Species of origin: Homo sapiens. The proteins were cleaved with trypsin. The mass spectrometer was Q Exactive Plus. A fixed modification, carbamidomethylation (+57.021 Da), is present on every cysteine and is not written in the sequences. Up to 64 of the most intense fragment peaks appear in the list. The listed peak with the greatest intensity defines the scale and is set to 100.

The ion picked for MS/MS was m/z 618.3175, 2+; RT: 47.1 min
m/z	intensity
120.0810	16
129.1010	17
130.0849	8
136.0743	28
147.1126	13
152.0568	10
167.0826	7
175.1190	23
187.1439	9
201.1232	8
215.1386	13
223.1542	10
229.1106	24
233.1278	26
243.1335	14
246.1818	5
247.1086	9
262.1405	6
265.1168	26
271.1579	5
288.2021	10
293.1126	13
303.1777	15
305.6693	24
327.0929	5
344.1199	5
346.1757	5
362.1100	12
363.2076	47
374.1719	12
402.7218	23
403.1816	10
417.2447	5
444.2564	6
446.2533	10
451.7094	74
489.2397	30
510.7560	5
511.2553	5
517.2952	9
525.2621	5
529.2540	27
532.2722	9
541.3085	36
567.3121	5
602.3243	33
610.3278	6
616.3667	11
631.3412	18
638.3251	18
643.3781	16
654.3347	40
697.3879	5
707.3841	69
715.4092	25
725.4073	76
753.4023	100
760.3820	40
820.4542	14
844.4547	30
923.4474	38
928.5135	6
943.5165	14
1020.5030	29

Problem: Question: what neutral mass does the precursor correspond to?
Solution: M = (m/z − 1.00728) × 2 = 1234.620 Da.

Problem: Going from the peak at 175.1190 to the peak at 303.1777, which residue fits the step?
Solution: The difference is 128.0587, which corresponds to glutamine (Q), residue mass 128.0586.

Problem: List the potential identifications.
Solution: EYVEILGEQR
Reliability: 0.85
Not ruled out: YEVELDSPRK (0.15)
More than one peptide fits the precursor and some of the fragments.

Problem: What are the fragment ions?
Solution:
136.07 Y immonium
175.12 y1
265.12 a2
293.11 b2
303.18 y2
374.17 b3-18
489.24 y4
602.32 y5
715.41 y6
844.45 y7
943.52 y8
Apparently also in the isolation window: LTPYEVDELR, charge 2, m/z 617.82; its peaks: b2 215.14, y2 288.20, y3 417.24, y4 532.27, y5 631.34, y6 760.38, y7 923.45, y8 1020.50